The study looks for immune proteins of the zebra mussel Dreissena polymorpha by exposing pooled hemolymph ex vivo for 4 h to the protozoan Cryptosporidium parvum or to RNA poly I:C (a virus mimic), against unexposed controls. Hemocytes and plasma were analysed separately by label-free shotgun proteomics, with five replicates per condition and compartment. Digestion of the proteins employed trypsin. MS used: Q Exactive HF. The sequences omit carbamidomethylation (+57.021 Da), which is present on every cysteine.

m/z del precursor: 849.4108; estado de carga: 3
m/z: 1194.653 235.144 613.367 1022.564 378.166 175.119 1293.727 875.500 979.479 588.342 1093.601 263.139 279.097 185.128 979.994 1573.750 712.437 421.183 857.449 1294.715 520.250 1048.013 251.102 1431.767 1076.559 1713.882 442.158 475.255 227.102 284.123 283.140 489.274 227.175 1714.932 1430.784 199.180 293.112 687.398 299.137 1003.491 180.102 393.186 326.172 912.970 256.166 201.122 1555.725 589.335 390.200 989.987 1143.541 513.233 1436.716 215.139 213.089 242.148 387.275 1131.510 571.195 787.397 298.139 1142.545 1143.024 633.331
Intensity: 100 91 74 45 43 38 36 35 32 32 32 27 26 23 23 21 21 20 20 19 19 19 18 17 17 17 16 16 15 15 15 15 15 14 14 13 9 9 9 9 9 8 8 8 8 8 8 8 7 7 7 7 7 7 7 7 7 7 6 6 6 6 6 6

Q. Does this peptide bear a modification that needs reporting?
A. No, none.

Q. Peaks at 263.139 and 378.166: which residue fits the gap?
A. Gap of 115.027 observed, consistent with residue mass 115.027 for aspartate (D).

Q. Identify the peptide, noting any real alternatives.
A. VYDYYEPADHVTAFYVPEVLR (prob. 99%)

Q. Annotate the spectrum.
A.
1194.65	y10
235.14	a2
613.37	y5
1022.56	y8
378.17	b3
175.12	y1
1293.73	y11
875.50	y7
1093.60	y9
263.14	b2
279.10	internal-YD
712.44	y6
421.18	internal-PADH
857.45	y15^2
520.25	internal-PADHV
251.10	internal-YD-CO
1076.56	y9-NH3
1713.88	y15
442.16	internal-YDY
227.10	internal-EP
284.12	internal-PAD
1430.78	y12
293.11	internal-YE
1003.49	y17^2
326.17	internal-VPE
912.97	y16-H2O^2
201.12	internal-VT
387.28	y3
298.14	internal-EPA
1142.55	y19^2